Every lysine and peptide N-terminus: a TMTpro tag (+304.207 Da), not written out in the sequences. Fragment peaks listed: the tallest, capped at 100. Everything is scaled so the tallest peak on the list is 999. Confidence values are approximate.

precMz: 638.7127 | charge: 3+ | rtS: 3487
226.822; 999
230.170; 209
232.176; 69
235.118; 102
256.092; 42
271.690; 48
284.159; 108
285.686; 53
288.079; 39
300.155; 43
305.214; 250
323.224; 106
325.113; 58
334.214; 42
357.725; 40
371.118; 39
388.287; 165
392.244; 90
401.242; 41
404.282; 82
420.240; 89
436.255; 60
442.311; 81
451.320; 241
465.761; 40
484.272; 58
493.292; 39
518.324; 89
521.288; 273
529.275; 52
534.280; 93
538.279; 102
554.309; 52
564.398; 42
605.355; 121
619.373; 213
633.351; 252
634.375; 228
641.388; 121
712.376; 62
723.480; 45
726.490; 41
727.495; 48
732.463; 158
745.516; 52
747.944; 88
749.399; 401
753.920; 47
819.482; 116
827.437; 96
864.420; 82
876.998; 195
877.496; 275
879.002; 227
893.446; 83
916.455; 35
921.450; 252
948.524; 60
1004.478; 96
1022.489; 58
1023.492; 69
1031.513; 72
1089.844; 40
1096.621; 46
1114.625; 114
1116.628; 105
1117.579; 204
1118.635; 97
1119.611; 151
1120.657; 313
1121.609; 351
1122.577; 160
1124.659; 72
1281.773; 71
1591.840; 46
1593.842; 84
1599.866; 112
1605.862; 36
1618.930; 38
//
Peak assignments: y1 +K (451.320) | y2++ +K (442.311) | y5 +PWD (1281.773) | y5++ (641.388) | y8++ +GGV (747.944) | b1 +D (420.240) | b3 +GG (534.280) | b4 +V (633.351) | b7 +PWD (1031.513) | a1 (392.244) | a4 (605.355) | whole tag (305.214)
Best candidate: DGGVPWDKK
Est. probability: 0.90
Alternative assignments: none
Monoisotopic mass: 1913.1192 Da
Intensity explained: 16%
Bonds covered: 5 of 8
Measured neutral mass: 1913.116 Da
Order not shown by the fragments: P5-D7

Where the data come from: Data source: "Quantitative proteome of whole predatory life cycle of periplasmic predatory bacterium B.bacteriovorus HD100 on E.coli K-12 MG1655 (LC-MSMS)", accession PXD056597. The sample analysed here came from Bdellovibrio bacteriovorus HD100. Cleavage enzyme: trypsin. The peptides were measured on Orbitrap Fusion Lumos.